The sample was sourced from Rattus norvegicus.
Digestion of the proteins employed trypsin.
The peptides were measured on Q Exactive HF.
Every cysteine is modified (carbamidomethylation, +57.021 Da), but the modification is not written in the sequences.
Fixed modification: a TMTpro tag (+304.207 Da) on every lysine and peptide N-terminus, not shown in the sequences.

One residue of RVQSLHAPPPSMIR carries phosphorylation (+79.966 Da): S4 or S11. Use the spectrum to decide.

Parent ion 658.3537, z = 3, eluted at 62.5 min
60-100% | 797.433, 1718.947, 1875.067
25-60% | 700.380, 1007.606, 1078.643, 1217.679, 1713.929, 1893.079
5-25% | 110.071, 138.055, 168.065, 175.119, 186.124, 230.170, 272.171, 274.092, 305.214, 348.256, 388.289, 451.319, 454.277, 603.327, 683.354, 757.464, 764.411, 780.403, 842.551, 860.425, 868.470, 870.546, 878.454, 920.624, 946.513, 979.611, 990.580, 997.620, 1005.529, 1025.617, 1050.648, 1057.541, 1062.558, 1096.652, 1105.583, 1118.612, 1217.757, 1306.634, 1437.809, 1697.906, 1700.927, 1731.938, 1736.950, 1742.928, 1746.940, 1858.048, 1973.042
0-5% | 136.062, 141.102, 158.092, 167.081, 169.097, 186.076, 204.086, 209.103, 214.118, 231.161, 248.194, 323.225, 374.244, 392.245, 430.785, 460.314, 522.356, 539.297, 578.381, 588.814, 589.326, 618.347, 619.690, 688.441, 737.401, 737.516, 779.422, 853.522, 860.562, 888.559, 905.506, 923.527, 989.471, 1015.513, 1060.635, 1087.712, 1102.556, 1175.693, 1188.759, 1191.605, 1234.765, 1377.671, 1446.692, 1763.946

It is S4, and not S11, that fits y6 at 700.380, y7 at 797.433 and y8 at 868.470. The position is S4, as in RVQS[Phospho]LHAPPPSMIR.

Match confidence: 99%
Fragment annotation: 110.071 (H immonium), 158.092 (y1-17), 175.119 (y1), 231.161 (b1^2+), 305.214 (tag ion), 588.814 (b7^2+), 603.327 (y5), 683.354 (y6-17), 688.441 (b3), 700.380 (y6), 757.464 (b4-98), 779.422 (y7-18), 780.403 (y7-17), 797.433 (y7), 868.470 (y8), 870.546 (b5-98), 1005.529 (y9), 1007.606 (b6-98), 1078.643 (b7-98), 1105.583 (b6), 1118.612 (y10), 1175.693 (b8-98), 1973.042 (parent)